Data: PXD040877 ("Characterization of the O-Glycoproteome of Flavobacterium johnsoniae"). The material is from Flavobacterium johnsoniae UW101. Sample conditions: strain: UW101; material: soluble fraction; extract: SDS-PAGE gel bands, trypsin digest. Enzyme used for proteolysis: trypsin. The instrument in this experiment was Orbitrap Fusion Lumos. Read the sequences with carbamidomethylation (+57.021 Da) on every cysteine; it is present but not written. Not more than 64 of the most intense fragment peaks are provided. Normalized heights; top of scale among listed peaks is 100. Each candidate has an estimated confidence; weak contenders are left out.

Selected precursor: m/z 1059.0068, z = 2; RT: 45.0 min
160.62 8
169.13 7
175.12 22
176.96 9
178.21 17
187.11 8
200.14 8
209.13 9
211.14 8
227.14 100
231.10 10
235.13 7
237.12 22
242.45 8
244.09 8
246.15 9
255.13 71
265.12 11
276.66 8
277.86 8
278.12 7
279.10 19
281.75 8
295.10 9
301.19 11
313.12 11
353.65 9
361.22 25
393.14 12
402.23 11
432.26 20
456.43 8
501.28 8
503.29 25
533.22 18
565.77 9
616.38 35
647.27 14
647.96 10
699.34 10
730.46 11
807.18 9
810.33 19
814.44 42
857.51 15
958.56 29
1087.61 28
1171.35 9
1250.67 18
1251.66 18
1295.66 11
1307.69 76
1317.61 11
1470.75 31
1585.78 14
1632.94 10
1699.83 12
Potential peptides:
1. (+26)-EVYDNYGYETQILAASVR [fairly confident]
Mods: an acetaldehyde adduct on the N-terminus
Calculated mass: 2116.0113 Da
Mass error: -5.8 ppm
Share of listed intensity explained: 63%
Cleavages seen: 14 of 17
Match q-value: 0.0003
From protein: Probable transaldolase (tal, A5FB46)
Position in protein: 153-170
Taxon: Flavobacterium johnsoniae
Observed mass: 2115.999 Da
Assigned peaks: y1 175.12; int(SV) 187.11; a2 227.14; int(ET) 231.10; b2-H2O 237.12; b2 255.13; int(YD) 279.10; y3 361.22; int(YDN) 393.14; y4 432.26; y5 503.29; b4 533.22; y6 616.38; b5 647.27; b6 810.33; y8 857.51; y9 958.56; y10 1087.61; y11 1250.67; y12 1307.69; y13 1470.75; y15 1699.83